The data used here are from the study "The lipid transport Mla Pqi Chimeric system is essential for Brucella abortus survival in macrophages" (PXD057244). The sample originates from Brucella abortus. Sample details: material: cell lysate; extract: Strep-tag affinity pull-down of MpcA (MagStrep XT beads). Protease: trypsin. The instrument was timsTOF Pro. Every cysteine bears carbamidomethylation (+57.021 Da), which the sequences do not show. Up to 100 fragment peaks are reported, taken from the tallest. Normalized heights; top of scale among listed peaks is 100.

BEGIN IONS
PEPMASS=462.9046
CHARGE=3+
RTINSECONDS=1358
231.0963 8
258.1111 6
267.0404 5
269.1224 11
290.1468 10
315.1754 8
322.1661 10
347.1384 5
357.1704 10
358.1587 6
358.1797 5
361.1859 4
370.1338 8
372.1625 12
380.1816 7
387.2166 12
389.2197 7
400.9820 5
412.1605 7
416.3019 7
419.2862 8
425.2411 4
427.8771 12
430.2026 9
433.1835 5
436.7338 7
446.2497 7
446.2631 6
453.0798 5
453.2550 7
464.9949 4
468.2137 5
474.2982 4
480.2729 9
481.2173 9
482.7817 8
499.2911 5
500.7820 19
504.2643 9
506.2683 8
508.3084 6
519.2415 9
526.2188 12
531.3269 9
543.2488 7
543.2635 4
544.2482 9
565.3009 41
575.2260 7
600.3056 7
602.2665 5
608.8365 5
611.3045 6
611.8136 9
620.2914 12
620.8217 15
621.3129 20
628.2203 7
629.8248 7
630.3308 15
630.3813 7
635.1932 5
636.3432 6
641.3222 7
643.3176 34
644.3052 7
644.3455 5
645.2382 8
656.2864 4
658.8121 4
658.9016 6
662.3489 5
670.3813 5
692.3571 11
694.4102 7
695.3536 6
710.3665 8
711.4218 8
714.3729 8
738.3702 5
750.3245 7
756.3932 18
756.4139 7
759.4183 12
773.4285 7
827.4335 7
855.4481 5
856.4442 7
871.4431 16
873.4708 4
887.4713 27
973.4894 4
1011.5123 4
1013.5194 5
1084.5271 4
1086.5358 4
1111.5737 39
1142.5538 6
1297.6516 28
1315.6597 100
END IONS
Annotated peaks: 258.1111 b3+; 290.1468 y2+; 322.1661 y5-NH3++; 387.2166 y6++; 446.2497 y3+; 500.7820 y8++; 543.2635 y4-H2O+; 544.2482 y4-NH3+; 565.3009 y9++; 620.8217 y10-H2O++; 621.3129 y10-NH3++; 629.8248 y10++; 643.3176 y5-NH3+; 756.3932 y6-NH3+; 773.4285 y6+; 887.4713 y7+; 1297.6516 y11-H2O+; 1315.6597 y11+
First choice: AGEELNLVDRDR (99%)
Monoisotopic mass: 1385.6899 Da; Explained intensity: 38%; From protein: Aspartate--tRNA(Asp/Asn) ligase (aspS, Q57DZ8); Taxon: Brucella abortus; Observed mass: 1385.692 Da; Order not fixed by the main ion series: L7-D9, D11-R12